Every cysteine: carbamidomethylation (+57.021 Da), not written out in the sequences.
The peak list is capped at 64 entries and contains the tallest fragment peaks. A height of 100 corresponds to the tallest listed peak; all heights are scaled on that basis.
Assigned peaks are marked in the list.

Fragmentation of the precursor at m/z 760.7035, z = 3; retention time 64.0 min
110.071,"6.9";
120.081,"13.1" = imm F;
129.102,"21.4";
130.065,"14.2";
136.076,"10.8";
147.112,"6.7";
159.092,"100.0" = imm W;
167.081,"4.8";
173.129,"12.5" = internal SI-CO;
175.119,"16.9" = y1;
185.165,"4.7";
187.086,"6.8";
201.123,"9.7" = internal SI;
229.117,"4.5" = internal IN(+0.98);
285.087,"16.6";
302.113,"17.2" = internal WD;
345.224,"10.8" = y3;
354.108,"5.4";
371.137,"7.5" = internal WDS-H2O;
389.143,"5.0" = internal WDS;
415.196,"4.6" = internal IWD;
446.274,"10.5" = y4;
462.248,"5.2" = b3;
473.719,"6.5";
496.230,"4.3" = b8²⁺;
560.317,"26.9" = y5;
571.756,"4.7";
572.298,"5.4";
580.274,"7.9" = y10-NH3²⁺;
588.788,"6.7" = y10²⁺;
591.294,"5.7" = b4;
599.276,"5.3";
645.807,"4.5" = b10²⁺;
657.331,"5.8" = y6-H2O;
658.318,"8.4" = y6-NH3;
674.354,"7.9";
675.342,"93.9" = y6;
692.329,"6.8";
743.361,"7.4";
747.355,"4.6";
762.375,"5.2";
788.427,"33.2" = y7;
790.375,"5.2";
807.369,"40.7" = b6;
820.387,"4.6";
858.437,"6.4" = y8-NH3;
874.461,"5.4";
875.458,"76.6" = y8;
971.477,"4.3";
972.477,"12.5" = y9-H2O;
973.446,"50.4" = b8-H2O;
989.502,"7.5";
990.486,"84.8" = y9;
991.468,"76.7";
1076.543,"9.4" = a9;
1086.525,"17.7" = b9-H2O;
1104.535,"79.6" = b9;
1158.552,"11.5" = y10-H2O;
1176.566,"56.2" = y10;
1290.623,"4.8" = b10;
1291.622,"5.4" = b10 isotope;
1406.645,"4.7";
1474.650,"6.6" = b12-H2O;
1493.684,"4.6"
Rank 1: KFWETDPSIWDSIN(+0.98)NTGLR - very strong
Chemical formula: C103H150N26O33 | Error: +1.2 ppm | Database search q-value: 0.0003 | Stretches of unproven order: K1-W3, T5-D6, P7-S8, G17-L18

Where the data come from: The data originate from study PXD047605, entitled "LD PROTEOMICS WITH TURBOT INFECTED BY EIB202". The sample was sourced from Scophthalmus maximus. The proteins underwent trypsin digestion. Acquired on Q Exactive HF with HCD.